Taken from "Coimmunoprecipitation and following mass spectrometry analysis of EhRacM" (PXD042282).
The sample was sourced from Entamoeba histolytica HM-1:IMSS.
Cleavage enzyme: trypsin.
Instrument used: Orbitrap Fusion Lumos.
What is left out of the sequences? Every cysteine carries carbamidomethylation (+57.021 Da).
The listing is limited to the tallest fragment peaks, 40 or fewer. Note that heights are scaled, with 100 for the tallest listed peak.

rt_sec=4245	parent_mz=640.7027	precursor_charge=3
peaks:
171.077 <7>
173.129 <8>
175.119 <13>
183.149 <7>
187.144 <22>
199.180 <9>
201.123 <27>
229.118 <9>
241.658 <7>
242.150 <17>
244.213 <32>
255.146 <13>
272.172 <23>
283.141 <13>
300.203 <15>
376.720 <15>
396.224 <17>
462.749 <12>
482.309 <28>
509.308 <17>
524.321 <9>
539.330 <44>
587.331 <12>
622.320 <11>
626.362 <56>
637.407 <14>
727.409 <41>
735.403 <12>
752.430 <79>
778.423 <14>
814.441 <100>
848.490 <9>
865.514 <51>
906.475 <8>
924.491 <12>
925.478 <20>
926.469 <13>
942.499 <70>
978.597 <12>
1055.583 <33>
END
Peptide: DLKPANLLLQSTSGPLPR
Probability: 99%
Share of listed intensity explained: 82% | Bond coverage: 11 of 17 | Protein's organism: Entamoeba histolytica | Neutral mass: 1919.086 Da | Residues the ladder does not order: D1-L2, K3-L7, P15-L16
Annotation: y1 175.119, a2 201.123, b2 229.118, y4^2 241.658, LQ internal 242.150, y2-NH3 255.146, y2 272.172, PAN internal 283.141, b7^2 376.720, PANL internal 396.224, y9-H2O^2 462.749, y4 482.309, PANLL internal 509.308, y5 539.330, b6-NH3 622.320, y6 626.362, y7 727.409, b7-NH3 735.403, b7 752.430, y8 814.441, b8-NH3 848.490, b8 865.514, y9-H2O 924.491, y9-NH3 925.478, y9 942.499, b9 978.597, y10 1055.583